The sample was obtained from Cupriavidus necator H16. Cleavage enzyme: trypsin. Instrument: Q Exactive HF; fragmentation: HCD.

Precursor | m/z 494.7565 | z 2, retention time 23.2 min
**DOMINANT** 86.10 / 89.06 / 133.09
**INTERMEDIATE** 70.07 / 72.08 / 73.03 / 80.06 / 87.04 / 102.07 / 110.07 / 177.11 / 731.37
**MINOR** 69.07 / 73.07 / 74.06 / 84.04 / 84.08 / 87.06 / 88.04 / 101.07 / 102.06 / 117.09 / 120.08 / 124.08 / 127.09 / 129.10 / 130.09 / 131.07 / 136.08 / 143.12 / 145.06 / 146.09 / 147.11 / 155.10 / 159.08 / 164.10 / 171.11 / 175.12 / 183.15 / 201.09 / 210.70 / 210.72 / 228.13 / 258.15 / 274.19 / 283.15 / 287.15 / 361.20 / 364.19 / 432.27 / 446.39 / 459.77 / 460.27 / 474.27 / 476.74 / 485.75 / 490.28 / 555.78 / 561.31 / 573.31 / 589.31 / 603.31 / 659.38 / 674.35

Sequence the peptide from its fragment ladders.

The precursor m/z of 494.7565 at charge 2+ translates to a neutral mass of 987.498 Da.

y-ion ladder, read starting at the C-terminus, from H2O plus a proton (19.018):
y1 175.12: +156.10 = R
y2 274.19: +99.07 = V
y4 474.27: +200.08 = a gap that fits A + E (order open)
y5 603.31: +129.04 = E
y6 674.35: +71.04 = A
y7 731.37: +57.02 = G
The whole peptide (MH+) lies 257.14 above the last y ion, matching a gap that fits A + W, or E + K, or R + T (order open)

b ladder (N-terminus first), start = proton (1.007):
b2 145.06: +144.05 = a gap that fits G + S (order open)
b3 258.15: +113.09 = L/I

So far the sequence reads {144.05}LGAE{200.08}VR, with masses in place of the unread parts. Read L as L or I.

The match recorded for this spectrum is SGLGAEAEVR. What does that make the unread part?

144.05 Da is SG, whose residues add up to 144.053.
200.08 Da is AE, whose residues add up to 200.080.
Peptide mass: 987.499 Da (calculated).

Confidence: 99%
Explained peaks:
mz,ion
72.08,Imm-V
84.04,Imm-E-H2O
86.10,Imm-L/I
102.06,Imm-E
145.06,b2
175.12,y1
228.13,internal GLG
258.15,b3
274.19,y2
474.27,y4
485.75,precursor-H2O++
603.31,y5
674.35,y6
731.37,y7